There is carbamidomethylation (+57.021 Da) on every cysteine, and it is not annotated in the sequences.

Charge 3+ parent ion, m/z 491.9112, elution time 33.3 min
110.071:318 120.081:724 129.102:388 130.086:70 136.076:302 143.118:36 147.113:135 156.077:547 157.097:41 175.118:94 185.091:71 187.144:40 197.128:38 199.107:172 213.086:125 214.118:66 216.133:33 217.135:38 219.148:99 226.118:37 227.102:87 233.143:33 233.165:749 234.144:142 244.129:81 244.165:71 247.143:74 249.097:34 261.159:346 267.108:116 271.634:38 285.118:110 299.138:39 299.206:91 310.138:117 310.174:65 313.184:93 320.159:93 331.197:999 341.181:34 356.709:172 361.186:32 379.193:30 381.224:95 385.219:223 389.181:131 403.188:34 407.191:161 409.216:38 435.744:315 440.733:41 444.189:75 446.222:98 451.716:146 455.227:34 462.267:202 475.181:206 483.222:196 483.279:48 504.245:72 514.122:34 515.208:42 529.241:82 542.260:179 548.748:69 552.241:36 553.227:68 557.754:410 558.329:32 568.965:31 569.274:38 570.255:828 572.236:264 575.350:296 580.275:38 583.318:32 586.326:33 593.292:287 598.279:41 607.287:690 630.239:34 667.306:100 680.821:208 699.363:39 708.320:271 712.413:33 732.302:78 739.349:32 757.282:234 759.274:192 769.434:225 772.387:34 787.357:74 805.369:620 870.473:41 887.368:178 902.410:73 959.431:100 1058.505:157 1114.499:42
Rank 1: LFVGGIKEDTEEH
Certainty: 0.50
Lower-ranked matches: IFVGGIKEDTEEH (0.50)
Observed mass: 1472.712 Da
Fragment assignments, assuming the first: 233.165 = a2+, 120.081 = imm(F), 607.287 = y11++, 156.077 = y1+, 557.754 = y10++, 261.159 = b2+, 110.071 = imm(H), 680.821 = y12++, 759.274 = y6+, 887.368 = y7+, 267.108 = y2-H2O+, 285.118 = y2+, 299.206 = int(GIK), 529.241 = y9++, 444.189 = y7++, 548.748 = y10-H2O++, 214.118 = int(VGG), 515.208 = y4+, 1114.499 = y10+, 598.279 = y11-H2O++, 630.239 = y5+, 361.186 = int(FVGG)
Likely also present: LTGHISTVR, charge 2, m/z 492.29; its peaks: 175.118 = y1+, 409.216 = b4+, 462.267 = y4+, 575.350 = y5+, 769.434 = y7+, 870.473 = y8+

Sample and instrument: Sample source (organism): Homo sapiens. The experiment used HCD for fragmentation.